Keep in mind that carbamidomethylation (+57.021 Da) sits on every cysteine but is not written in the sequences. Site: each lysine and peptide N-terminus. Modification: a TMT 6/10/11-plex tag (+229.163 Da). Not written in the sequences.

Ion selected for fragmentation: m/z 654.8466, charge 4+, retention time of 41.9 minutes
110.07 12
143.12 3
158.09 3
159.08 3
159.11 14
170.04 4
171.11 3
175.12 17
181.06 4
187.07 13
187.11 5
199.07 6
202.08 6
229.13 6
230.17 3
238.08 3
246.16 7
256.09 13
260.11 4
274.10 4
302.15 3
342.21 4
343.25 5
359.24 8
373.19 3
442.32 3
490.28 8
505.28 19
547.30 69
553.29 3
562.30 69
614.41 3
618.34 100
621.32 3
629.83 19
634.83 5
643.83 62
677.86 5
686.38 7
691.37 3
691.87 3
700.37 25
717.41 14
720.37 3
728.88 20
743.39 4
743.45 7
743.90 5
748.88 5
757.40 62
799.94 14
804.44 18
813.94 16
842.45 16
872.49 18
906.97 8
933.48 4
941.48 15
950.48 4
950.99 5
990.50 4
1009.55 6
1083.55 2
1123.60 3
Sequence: IVTAEEHNYIGGLGESVAGMLAR
Match probability: 0.65
Alternatives: IVTAEEHNYLGGLGESVAGMLAR [0.35]
Annotation (top candidate):
110.07: immonium H
143.12: internal-IG-CO
158.09: y1-NH3
159.08: internal-GE-CO
159.11: internal-SV-CO
171.11: internal-IG
175.12: y1
187.07: internal-GE
187.11: internal-SV
229.13: y2-NH3
230.17: cleaved tag
246.16: y2
256.09: internal-GES-H2O
260.11: internal-AGM
274.10: internal-GES
302.15: internal-GML
342.21: y3-NH3
343.25: b1
359.24: y3
373.19: internal-AGML
442.32: b2
490.28: y4
505.28: b7^2+
547.30: y5
553.29: b8-H2O^2+
562.30: b8^2+
614.41: b4
618.34: y6
634.83: b9-H2O^2+
643.83: b9^2+
691.37: b10-H2O^2+
691.87: b10-NH3^2+
700.37: b10^2+
717.41: y7
720.37: b11-NH3^2+
728.88: b11^2+
743.45: b5
748.88: b12-NH3^2+
757.40: b12^2+
804.44: y8
813.94: b13^2+
842.45: b14^2+
872.49: b6
906.97: b15^2+
933.48: y9
941.48: b16-H2O^2+
950.48: b16^2+
950.99: b16^2+ M+1
990.50: y10
1009.55: b7
1123.60: b8

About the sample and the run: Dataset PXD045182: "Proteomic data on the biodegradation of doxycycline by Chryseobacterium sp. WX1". The origin of the sample is Chryseobacterium sp. P567. Sample details: strain: WX1; material: cells; time: 24 h; medium: doxycycline degradation medium. The peptides come from proteins digested with trypsin. The spectra come from Orbitrap Exploris 480, and fragmentation was by HCD.